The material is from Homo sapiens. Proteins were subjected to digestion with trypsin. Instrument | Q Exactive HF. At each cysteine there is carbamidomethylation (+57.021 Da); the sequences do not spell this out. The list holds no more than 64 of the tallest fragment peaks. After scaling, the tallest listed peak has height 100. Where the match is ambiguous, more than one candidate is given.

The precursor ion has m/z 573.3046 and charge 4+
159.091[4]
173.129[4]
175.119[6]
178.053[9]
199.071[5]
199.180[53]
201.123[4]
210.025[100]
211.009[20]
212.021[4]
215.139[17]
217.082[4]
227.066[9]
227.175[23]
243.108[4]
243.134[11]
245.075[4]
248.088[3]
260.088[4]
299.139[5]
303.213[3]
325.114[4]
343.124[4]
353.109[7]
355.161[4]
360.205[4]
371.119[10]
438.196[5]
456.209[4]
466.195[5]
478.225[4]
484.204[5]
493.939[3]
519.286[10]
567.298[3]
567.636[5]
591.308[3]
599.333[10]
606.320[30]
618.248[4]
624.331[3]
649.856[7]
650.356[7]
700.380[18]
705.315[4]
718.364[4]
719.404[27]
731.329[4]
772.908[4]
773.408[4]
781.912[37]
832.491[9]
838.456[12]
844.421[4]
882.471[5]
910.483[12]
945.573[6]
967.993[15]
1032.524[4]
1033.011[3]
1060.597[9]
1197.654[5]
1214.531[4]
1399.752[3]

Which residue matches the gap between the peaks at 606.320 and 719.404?
Observed 113.084, residue mass 113.084, matched to leucine or isoleucine (L/I).

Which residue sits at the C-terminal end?
Lysine, symbol K.

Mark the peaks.
199.18  a2
781.91  y13^2
606.32  y5
719.40  y6
227.18  b2
700.38  y12^2
215.14  internal LE-CO
967.99  y17^2
838.46  y14^2
910.48  y16^2
243.13  internal LE
599.33  y10^2
519.29  y4
1060.60  y9
832.49  y7
227.07  internal ED-H2O
650.36  y11^2 iso1
649.86  y11^2
945.57  y8
199.07  internal SE-H2O
1197.65  y10
260.09  internal DGS
201.12  internal SI
1032.52  y18^2
773.41  y13-H2O^2 iso1
360.21  y6^2
173.13  internal SI-CO
245.08  internal ED
217.08  internal SE
772.91  y13-H2O^2
1399.75  y12
303.21  y2

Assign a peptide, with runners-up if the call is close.
ILEDGSIYTTHDLILSSERK - secure

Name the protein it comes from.
Desmocollin-1 (DSC1, Q08554), residues 71 to 90.